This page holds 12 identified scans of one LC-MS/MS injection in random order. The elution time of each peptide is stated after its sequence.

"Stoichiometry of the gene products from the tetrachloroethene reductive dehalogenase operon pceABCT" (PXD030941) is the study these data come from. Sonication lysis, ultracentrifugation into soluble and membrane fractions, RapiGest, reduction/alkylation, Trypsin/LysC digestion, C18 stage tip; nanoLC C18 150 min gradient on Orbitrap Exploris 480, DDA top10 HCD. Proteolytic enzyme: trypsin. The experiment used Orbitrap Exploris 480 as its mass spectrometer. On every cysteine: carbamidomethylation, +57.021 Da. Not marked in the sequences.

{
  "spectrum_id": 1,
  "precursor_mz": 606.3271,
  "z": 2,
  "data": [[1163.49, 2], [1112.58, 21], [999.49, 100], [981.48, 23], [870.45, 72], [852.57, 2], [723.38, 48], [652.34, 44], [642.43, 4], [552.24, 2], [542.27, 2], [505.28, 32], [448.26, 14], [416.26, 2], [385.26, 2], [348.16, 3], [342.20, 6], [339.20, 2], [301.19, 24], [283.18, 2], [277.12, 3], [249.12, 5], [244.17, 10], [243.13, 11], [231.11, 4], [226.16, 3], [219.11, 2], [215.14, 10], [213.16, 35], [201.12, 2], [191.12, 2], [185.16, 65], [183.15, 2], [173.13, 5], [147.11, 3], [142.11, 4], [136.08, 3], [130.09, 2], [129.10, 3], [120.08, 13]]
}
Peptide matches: {"VLEFAFGFGPK": "high, 99%"}
Marked peaks: 147.11 = y1, 244.17 = y2, 301.19 = y3, 448.26 = y4, 505.28 = y5, 652.34 = y6, 723.38 = y7, 870.45 = y8, 999.49 = y9, 1112.58 = y10, 213.16 = b2, 342.20 = b3, 129.10 = y1-18, 130.09 = y1-17, 226.16 = y2-18, 283.18 = y3-18, 981.48 = y9-18, 185.16 = a2, 191.12 = int(FA-28), 215.14 = int(LE-28), 219.11 = int(FA), 243.13 = int(LE), 249.12 = int(EF-28), 277.12 = int(EF), 348.16 = int(EFA), 120.08 = Imm-F
RT (min): 71.2

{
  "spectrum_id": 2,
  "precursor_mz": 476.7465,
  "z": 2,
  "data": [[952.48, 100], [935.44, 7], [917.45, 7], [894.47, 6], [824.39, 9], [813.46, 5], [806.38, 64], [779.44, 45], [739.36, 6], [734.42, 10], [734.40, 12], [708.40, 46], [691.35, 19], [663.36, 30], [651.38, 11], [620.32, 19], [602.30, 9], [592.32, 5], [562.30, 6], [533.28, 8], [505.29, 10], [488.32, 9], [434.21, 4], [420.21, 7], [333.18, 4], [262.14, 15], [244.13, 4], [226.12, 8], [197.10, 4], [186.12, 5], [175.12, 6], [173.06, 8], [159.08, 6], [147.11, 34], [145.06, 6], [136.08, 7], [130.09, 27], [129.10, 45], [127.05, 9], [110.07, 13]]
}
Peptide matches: {"GRGYVSADK": "high, 99%"}
Marked peaks: 147.11 = y1, 262.14 = y2, 333.18 = y3, 420.21 = y4, 739.36 = y7, 434.21 = b4, 533.28 = b5, 620.32 = b6, 691.35 = b7, 806.38 = b8, 129.10 = y1-18, 130.09 = y1-17, 244.13 = y2-18, 197.10 = b2-17, 602.30 = b6-18, 505.29 = a5, 592.32 = a6, 663.36 = a7, 952.48 = p, 136.08 = Imm-Y
RT (min): 29.2

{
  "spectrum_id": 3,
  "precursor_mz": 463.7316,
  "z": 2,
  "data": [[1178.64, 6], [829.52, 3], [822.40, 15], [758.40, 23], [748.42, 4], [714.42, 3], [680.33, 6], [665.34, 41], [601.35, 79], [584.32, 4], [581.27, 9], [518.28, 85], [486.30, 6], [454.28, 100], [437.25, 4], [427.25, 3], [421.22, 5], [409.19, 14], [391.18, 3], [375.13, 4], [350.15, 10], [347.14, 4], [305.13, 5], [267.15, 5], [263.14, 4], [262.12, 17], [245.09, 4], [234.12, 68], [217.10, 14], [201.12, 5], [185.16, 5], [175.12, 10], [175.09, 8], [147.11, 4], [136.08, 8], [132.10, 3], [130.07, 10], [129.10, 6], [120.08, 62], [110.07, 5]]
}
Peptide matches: {"NFFPVM[Oxidation]R": "high, 99%"}
Marked peaks: 175.12 = y1, 421.22 = y3, 518.28 = y4, 665.34 = y5, 262.12 = b2, 409.19 = b3, 305.13 = y2-17, 454.28 = y4-64, 601.35 = y5-64, 748.42 = y6-64, 245.09 = b2-17, 391.18 = b3-18, 234.12 = a2, 120.08 = Imm-F
RT (min): 55.8

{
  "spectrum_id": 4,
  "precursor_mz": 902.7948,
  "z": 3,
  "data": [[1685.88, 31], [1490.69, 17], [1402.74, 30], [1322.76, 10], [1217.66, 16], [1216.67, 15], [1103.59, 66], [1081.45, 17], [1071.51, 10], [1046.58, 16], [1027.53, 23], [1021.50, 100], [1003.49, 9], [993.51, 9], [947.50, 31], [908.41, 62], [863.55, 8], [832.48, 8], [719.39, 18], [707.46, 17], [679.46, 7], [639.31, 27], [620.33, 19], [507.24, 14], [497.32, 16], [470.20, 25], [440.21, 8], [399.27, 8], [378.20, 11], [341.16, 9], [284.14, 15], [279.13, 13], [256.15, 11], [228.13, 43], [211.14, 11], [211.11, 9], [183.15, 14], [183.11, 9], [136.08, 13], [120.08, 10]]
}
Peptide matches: {"VVSHTDPGDIPWGELGVDIVIESSGK": "high, 99%"}
Marked peaks: 378.20 = y4, 507.24 = y5, 620.33 = y6, 719.39 = y7, 832.48 = y8, 947.50 = y9, 1046.58 = y10, 1103.59 = y11, 1216.67 = y12, 1402.74 = y14, 1685.88 = y16, 639.31 = b6, 908.41 = b9, 1021.50 = b10, 1490.69 = b14, 1003.49 = b10-18, 993.51 = a10, 183.15 = int(IP-28), 211.14 = int(IP), 256.15 = int(PW-28), 284.14 = int(PW), 341.16 = int(PWG), 470.20 = int(PWGE)
RT (min): 73.6

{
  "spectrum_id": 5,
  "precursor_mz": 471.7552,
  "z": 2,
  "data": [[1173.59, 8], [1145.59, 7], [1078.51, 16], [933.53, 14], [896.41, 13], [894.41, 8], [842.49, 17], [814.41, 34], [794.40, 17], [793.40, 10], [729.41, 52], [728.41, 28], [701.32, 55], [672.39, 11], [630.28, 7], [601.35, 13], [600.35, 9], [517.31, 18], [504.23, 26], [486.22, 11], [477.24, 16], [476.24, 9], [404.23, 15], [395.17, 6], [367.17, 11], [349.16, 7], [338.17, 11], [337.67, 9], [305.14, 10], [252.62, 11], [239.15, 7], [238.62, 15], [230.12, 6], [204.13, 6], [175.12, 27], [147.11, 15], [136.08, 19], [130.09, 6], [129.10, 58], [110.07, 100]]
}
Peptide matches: {"KIAEYYR": "high, 98%"}
Marked peaks: 175.12 = y1, 630.28 = y4, 701.32 = y5, 814.41 = y6, 136.08 = Imm-Y
RT (min): 38.0

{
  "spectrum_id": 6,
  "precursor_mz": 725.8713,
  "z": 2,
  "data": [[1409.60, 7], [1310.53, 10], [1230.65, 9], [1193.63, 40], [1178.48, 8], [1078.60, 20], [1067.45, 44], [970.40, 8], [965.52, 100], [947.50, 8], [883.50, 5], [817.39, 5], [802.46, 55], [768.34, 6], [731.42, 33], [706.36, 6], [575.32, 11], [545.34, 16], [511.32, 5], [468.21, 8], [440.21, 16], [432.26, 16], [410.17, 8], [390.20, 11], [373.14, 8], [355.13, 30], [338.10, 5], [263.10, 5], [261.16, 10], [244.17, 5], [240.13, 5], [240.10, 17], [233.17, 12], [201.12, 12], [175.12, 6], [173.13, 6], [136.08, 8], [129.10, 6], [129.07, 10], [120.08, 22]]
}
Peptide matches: {"EQDIYAWIGSLR": "high, 99%"}
Marked peaks: 175.12 = y1, 432.26 = y4, 545.34 = y5, 731.42 = y6, 802.46 = y7, 965.52 = y8, 1078.60 = y9, 1193.63 = y10, 373.14 = b3, 947.50 = y8-18, 240.10 = b2-18, 355.13 = b3-18, 468.21 = b4-18, 173.13 = int(SL-28), 201.12 = int(SL), 136.08 = Imm-Y
RT (min): 72.1

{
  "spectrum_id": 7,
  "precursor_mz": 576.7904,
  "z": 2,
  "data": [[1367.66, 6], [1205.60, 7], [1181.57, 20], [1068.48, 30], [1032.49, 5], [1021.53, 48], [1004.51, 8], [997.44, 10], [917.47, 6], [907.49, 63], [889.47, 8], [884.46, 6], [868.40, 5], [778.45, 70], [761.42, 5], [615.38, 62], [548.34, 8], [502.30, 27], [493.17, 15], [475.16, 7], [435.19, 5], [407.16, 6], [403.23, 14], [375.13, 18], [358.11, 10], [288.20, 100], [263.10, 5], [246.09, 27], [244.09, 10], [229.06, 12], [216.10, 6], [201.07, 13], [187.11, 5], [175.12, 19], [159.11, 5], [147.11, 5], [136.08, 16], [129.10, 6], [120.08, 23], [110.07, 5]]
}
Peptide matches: {"MNEYLVDIR": "high, 99%"}
Marked peaks: 175.12 = y1, 288.20 = y2, 403.23 = y3, 502.30 = y4, 615.38 = y5, 778.45 = y6, 907.49 = y7, 1021.53 = y8, 246.09 = b2, 375.13 = b3, 761.42 = y6-17, 889.47 = y7-18, 1004.51 = y8-17, 229.06 = b2-17, 358.11 = b3-17, 216.10 = int(NE-28), 244.09 = int(NE), 407.16 = int(NEY), 136.08 = Imm-Y
RT (min): 58.7

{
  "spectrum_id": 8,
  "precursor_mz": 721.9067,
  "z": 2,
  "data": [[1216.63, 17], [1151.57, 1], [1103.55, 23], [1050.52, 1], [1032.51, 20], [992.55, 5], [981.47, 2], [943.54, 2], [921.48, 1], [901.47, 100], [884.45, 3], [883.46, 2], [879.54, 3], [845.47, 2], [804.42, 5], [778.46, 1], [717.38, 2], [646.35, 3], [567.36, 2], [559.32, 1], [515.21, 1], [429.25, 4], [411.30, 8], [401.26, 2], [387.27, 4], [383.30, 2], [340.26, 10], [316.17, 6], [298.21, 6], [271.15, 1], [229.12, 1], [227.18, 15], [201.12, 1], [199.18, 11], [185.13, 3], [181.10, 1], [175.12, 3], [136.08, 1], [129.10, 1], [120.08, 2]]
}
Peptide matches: {"IIIAMPSASGDVIR": "high, 99%"}
Marked peaks: 175.12 = y1, 387.27 = y3, 559.32 = y5, 646.35 = y6, 717.38 = y7, 804.42 = y8, 901.47 = y9, 1032.51 = y10, 1103.55 = y11, 1216.63 = y12, 227.18 = b2, 340.26 = b3, 411.30 = b4, 883.46 = y9-18, 884.45 = y9-17, 199.18 = a2, 383.30 = a4, 185.13 = int(IA), 298.21 = int(IIA), 316.17 = int(IAM), 429.25 = int(IIAM), 515.21 = int(PSASGD)
Probable second peptide in the scan: RPISIPGGVDVNIEGNVVTVK/3 at m/z 721.74, with 567.36 = b5, 778.46 = b8, 845.47 = y8, 992.55 = b10
RT (min): 64.0

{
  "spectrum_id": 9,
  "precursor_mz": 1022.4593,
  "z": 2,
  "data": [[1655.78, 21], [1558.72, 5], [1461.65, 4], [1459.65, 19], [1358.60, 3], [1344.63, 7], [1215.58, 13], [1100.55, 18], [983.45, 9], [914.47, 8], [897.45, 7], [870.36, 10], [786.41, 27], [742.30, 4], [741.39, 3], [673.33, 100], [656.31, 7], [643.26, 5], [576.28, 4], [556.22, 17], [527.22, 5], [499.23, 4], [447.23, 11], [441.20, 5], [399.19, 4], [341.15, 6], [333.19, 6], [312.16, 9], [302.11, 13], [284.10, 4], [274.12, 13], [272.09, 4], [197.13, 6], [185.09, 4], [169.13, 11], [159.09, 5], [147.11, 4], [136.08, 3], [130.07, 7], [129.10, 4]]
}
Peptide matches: {"DWSPVDEDWQLPENWK": "high, 99%"}
Marked peaks: 147.11 = y1, 333.19 = y2, 447.23 = y3, 576.28 = y4, 673.33 = y5, 786.41 = y6, 914.47 = y7, 1100.55 = y8, 1215.58 = y9, 1344.63 = y10, 1459.65 = y11, 1558.72 = y12, 1655.78 = y13, 302.11 = b2, 129.10 = y1-18, 656.31 = y5-17, 897.45 = y7-17, 284.10 = b2-18, 274.12 = a2, 169.13 = int(PV-28), 185.09 = int(SP), 197.13 = int(PV), 312.16 = int(PVD), 341.15 = int(PEN), 399.19 = int(SPVD), 441.20 = int(PVDE), 527.22 = int(PENW), 556.22 = int(PVDED), 742.30 = int(PVDEDW), 159.09 = Imm-W
RT (min): 72.1

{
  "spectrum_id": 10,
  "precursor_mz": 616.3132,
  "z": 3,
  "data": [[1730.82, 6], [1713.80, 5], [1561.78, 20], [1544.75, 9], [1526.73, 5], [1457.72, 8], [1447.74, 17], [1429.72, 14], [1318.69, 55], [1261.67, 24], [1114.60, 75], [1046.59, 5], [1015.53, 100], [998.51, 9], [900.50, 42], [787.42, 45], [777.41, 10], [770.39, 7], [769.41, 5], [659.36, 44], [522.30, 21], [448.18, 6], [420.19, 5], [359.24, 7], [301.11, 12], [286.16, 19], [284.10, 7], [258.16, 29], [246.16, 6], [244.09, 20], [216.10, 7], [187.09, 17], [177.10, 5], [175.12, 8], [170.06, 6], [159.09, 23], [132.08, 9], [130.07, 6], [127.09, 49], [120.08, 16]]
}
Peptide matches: {"VWNEGFVDIQHYIAR": "high, 99%"}
Marked peaks: 175.12 = y1, 246.16 = y2, 359.24 = y3, 522.30 = y4, 659.36 = y5, 787.42 = y6, 900.50 = y7, 1015.53 = y8, 1114.60 = y9, 1261.67 = y10, 1318.69 = y11, 1447.74 = y12, 1561.78 = y13, 286.16 = b2, 770.39 = y6-17, 998.51 = y8-17, 1429.72 = y12-18, 1544.75 = y13-17, 1730.82 = y14-17, 258.16 = a2, 216.10 = int(NE-28), 244.09 = int(NE), 301.11 = int(NEG), 448.18 = int(NEGF), 120.08 = Imm-F, 159.09 = Imm-W
RT (min): 66.7

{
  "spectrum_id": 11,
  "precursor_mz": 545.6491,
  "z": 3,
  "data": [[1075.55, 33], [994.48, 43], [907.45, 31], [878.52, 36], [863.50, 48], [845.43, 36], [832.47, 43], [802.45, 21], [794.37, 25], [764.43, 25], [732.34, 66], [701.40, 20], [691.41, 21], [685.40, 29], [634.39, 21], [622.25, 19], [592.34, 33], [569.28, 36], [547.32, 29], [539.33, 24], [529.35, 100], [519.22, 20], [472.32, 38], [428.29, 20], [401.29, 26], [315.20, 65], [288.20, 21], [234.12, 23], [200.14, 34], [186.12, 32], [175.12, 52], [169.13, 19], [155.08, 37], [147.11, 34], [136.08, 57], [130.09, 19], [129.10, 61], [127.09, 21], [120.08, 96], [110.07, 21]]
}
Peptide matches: {"GPLAGPVVAATCILPAK": "high, 99%"}
Marked peaks: 147.11 = y1, 315.20 = y3, 428.29 = y4, 701.40 = y6, 802.45 = y7, 155.08 = b2, 592.34 = b7, 691.41 = b8, 129.10 = y1-18, 130.09 = y1-17, 200.14 = y2-18, 127.09 = a2
RT (min): 66.8

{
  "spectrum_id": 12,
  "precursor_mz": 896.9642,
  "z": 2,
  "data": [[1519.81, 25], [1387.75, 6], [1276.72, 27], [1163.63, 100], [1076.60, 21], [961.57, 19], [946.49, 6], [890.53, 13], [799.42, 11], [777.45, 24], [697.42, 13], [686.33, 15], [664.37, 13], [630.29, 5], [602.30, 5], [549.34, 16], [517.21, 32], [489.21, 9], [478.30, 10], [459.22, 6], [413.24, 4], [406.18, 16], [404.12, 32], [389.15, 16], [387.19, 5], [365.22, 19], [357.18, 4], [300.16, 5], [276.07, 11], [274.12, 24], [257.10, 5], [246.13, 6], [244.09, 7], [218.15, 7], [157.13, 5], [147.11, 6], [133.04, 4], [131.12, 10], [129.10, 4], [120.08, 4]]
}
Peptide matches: {"ICDQISDAILDAIFAK": "high, 99%"}
Marked peaks: 147.11 = y1, 218.15 = y2, 365.22 = y3, 478.30 = y4, 549.34 = y5, 664.37 = y6, 777.45 = y7, 890.53 = y8, 961.57 = y9, 1076.60 = y10, 1163.63 = y11, 1276.72 = y12, 1519.81 = y14, 274.12 = b2, 389.15 = b3, 517.21 = b4, 630.29 = b5, 129.10 = y1-18, 1387.75 = y13-17, 246.13 = a2, 489.21 = a4, 602.30 = a5, 244.09 = int(DQ), 276.07 = int(CD), 300.16 = int(DAI), 357.18 = int(DQI), 387.19 = int(ISDA), 404.12 = int(CDQ), 413.24 = int(DAIL), 120.08 = Imm-F, 133.04 = Imm-C(cam)
RT (min): 77.9